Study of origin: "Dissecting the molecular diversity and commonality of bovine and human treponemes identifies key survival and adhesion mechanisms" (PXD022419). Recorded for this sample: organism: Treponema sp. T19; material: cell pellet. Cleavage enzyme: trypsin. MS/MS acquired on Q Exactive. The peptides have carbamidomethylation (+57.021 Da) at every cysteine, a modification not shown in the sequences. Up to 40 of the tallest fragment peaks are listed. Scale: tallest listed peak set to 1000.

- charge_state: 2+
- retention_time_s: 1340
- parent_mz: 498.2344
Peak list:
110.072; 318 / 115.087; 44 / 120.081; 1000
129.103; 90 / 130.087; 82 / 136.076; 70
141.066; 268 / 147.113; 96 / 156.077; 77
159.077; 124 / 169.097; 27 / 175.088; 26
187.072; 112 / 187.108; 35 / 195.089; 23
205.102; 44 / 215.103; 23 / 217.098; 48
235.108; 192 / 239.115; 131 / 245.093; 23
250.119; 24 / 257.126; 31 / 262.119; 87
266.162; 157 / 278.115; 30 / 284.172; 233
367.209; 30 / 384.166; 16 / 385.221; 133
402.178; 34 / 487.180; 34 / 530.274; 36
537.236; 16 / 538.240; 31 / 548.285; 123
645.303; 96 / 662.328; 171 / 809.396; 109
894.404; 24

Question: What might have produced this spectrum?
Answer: ADFNYTHK
P(correct): 0.99

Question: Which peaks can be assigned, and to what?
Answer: immonium H (110.072), immonium F (120.081), y1-H2O+ (129.103), y1-NH3+ (130.087), immonium Y (136.076), y1+ (147.113), a2+ (159.077), b2+ (187.072), int(TH) (239.115), int(NY-CO) (250.119), int(FN) (262.119), y2-H2O+ (266.162), int(NY) (278.115), y2+ (284.172), y3-H2O+ (367.209), int(YTH-H2O) (384.166), y3+ (385.221), int(YTH) (402.178), y4-H2O+ (530.274), y4+ (548.285), y5-NH3+ (645.303), y5+ (662.328), y6+ (809.396)